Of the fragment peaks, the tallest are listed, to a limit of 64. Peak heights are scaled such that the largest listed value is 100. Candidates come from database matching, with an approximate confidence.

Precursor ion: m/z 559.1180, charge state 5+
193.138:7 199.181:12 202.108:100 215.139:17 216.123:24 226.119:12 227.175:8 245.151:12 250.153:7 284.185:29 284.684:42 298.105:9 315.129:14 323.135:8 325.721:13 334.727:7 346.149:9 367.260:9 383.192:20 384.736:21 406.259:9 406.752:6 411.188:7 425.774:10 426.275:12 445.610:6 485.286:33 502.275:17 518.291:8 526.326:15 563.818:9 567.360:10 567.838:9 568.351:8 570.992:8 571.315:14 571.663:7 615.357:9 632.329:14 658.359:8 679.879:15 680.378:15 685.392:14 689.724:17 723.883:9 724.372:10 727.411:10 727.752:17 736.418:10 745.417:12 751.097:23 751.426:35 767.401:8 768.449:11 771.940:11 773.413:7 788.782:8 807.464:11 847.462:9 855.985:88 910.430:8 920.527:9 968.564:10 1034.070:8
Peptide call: ANELIAINNKPAALELLHSVFTTRR (confidence 0.99)
Mods: none
Precursor error: +1.1 ppm
Protein: Eukaryotic translation initiation factor 3 subunit A (EIF3a, D7FZL6)
Protein positions: 18-42
Species: Ectocarpus siliculosus
Observed mass: 2790.554 Da
Assignments: y15^2+ 855.985, y20^3+ 13C 751.426, y20^3+ 751.097, y18^3+ 689.724, y8^2+ 502.275, y19^3+ 13C 727.752, y5 680.378, y11^2+ 679.879, b3 315.129, y14^2+ 807.464, y13^2+ 771.940, y12^2+ 736.418, y19^3+ 727.411, y10^2+ 615.357, b3-17 298.105, y15-17^2+ 847.462, y18^2+ 1034.070, y15^3+ 570.992, y21^3+ 788.782, b15-17^2+ 773.413, b4-17 411.188

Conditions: The specimen is from Ectocarpus siliculosus. The sample: strain: Ec32; material: histones from isolated nuclei; extract: acid-extracted histones, SDS-PAGE gel band, protease digest. Digestion enzyme: trypsin. The measurements used Q Exactive HF-X as the mass spectrometer and HCD for fragmentation.